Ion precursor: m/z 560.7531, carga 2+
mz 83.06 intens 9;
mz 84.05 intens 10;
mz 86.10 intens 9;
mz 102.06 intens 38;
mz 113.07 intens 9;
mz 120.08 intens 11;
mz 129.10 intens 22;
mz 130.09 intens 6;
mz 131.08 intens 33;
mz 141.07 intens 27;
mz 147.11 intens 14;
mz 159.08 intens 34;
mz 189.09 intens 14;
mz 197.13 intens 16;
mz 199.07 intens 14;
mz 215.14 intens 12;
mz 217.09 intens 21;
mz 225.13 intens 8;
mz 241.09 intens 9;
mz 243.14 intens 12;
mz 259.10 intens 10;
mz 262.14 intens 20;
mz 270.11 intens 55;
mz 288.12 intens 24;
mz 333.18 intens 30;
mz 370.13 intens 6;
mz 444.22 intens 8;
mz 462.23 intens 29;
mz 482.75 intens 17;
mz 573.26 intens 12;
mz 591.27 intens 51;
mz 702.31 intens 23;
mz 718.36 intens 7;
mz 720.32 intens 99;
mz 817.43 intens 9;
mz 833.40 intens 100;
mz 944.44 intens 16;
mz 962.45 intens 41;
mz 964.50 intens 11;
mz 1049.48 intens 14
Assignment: ASELEEEADK 0.99
Modifications: none
Molecular formula: C45H73N11O22
Precursor mass error: -1.4 ppm
Intensity explained: 90%
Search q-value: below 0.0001
Protein: DEAD-box ATP-dependent RNA helicase 35 (RH35, Q9LU46)
Residues: 35-44
Precursor neutral mass: 1119.492 Da
Order not fixed by the main ion series: none
Peak annotations: 147.11 y(1) +K, 262.14 y(2) +D, 333.18 y(3) +A, 462.23 y(4) +E, 591.27 y(5) +E, 720.32 y(6) +E, 833.40 y(7) +L, 962.45 y(8) +E, 1049.48 y(9) +S, 159.08 b(2) +AS, 288.12 b(3) +E, 129.10 y(1)-H2O, 130.09 y(1)-NH3, 444.22 y(4)-H2O, 573.26 y(5)-H2O, 702.31 y(6)-H2O, 944.44 y(8)-H2O, 141.07 b(2)-H2O, 270.11 b(3)-H2O, 131.08 a(2), 189.09 internal SE-CO, 199.07 internal SE-H2O, 215.14 internal EL-CO, 217.09 internal SE, 225.13 internal EL-H2O, 241.09 internal EE-H2O, 243.14 internal EL, 259.10 internal EE, 84.05 immonium E-H2O, 86.10 immonium L/I, 102.06 immonium E

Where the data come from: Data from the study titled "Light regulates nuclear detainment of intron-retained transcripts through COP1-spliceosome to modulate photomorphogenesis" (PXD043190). The sample material stems from Arabidopsis thaliana. Experimental condition: genotype: DCS2 overexpression (YFP tag); treatment: immunoprecipitation bait DCS2 (YFP tag). The peptides result from digestion with trypsin. Instrument = Orbitrap Fusion; fragmentation = HCD.